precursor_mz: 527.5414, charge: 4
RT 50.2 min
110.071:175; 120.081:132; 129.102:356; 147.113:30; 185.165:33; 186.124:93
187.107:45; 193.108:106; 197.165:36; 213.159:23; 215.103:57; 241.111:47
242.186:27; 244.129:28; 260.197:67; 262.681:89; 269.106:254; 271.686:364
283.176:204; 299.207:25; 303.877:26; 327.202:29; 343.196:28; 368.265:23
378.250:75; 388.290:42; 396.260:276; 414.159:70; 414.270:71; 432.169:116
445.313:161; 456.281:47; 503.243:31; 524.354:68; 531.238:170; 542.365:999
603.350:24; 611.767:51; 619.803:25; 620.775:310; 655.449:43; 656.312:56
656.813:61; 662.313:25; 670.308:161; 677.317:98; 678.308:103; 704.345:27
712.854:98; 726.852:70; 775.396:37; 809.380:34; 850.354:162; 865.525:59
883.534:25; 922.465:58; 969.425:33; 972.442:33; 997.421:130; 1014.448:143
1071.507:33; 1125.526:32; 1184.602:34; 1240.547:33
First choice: HMYVFGDFKDVLIPGKLK
Chance of being right: 99%
Runners-up: -
Molecular formula: C101H155N23O24S
Bonds covered: 15 of 17
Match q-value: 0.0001
Protein match: Endoplasmic reticulum resident protein 44 (ERP44, Q9BS26)
Location: 328-345
Taxon: Homo sapiens
Order taken from the database: H1-M2, G6-D7
Peaks accounted for: 147.113: y1; 260.197: y2; 388.290: y3; 445.313: y4; 542.365: y5; 271.686: y5^2; 655.449: y6; 269.106: b2; 432.169: b3; 531.238: b4; 678.308: b5; 850.354: b7; 997.421: b8; 1125.526: b9; 1240.547: b10; 620.775: b10^2; 670.308: b11^2; 726.852: b12^2; 129.102: y1-H2O; 242.186: y2-H2O; 414.159: b3-H2O; 611.767: b10-H2O^2; 241.111: a2; 503.243: a4; 969.425: a8; 185.165: internal VL-CO; 186.124: internal GK; 187.107: internal DV-CO; 213.159: internal VL; 215.103: internal DV; 244.129: internal KD; 283.176: internal PGK; 299.207: internal GKL; 343.196: internal KDV; 396.260: internal IPGK; 456.281: internal KDVL; 110.071: H immonium; 120.081: F immonium

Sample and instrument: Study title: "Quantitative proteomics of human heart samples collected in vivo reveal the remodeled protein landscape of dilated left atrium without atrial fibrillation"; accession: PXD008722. The sample material stems from Homo sapiens. Experimental condition: material: right atrium biopsy; clinical group: mitral valve regurgitation; fraction: 6. The peptides result from digestion with trypsin. For these measurements the instrument was Q Exactive and fragmentation was done by HCD.